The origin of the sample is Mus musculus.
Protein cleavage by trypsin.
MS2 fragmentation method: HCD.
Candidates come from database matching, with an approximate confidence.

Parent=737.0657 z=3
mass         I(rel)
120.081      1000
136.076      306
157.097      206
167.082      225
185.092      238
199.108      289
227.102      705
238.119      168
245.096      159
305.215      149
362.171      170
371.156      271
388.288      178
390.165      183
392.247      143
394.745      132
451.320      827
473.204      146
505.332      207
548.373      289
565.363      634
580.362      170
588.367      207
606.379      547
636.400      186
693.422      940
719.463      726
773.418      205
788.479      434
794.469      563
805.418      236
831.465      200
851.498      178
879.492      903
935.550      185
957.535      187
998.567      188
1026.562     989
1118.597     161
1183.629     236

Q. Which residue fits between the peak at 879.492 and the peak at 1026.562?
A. The spacing comes out at 147.070. That corresponds to phenylalanine (F), residue mass 147.068.

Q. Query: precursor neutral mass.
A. 2208.175 Da, which is the difference m/z − 1.00728 multiplied by 3.

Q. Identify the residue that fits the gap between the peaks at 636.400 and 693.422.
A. With a residue mass of 57.021, glycine (G) matches the gap of 57.022.

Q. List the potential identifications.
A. {"[+304.2071]-SLTIC[+57.0215]FPEYTGANK[+304.2071]": "99%"}

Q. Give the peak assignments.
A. 120.081 Imm-F | 136.076 Imm-Y | 199.108 int(PE-28) | 227.102 int(PE) | 305.215 tag ion | 390.165 int(PEY) | 392.247 b1 | 451.320 y1 | 505.332 b2 | 565.363 y2 | 588.367 b3-18 | 606.379 b3 | 636.400 y3 | 693.422 y4 | 719.463 b4 | 794.469 y5 | 851.498 a5 | 879.492 b5 | 957.535 y6 | 998.567 a6 | 1026.562 b6 | 1183.629 y8

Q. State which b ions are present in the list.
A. b1, b2, b3, b4, b5 and b6.